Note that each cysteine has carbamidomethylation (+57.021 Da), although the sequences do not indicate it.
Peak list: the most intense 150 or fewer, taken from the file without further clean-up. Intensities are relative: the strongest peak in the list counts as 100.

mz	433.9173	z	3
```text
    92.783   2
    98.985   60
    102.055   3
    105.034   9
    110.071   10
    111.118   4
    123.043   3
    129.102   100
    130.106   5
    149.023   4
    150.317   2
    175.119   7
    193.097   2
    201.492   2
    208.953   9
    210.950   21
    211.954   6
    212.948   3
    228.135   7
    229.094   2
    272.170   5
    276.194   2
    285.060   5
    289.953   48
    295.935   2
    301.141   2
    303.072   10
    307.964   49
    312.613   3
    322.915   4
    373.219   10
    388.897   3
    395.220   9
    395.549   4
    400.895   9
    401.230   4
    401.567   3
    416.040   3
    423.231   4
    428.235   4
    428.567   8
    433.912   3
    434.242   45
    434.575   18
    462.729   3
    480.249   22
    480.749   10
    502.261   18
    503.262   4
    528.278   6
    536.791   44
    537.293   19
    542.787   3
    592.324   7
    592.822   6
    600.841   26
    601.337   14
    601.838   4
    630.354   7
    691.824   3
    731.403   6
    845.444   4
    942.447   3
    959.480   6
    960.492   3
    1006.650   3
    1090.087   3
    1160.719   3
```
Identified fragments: 175.12 y1 +R, 272.17 y2 +P, 373.22 y3 +T, 502.26 y4 +E, 630.35 y5 +K, 731.40 y6 +T, 845.44 y7 +N, 423.23 y7^2, 959.48 y8 +N, 480.25 y8^2, 536.79 y9^2 +I, 600.84 y10^2 +K, 400.90 y10^3, 528.28 y9-NH3^2, 592.32 y10-NH3^2, 428.24 precursor-NH3^3, 102.06 imm E, 401.23 y10^3+i, 401.57 y10^3+2i, 480.75 y8^2+i, 503.26 y4+i, 537.29 y9^2+i, 592.82 y10-NH3^2+i, 601.34 y10^2+i, 601.84 y10^2+2i, 960.49 y8+i
ID: VKINNTKETPR
Estimated confidence: 99%
PTMs: none
Theoretical neutral mass: 1298.7306 Da
Intensity explained: 34%
Bond coverage: 10 of 10
Order not fixed by the main ion series: none

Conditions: Taxonomy: Arabidopsis thaliana. Recorded for this sample: material: flowers, immunoprecipitated. Peptides were generated by digestion with trypsin. Analysis was carried out on Q Exactive.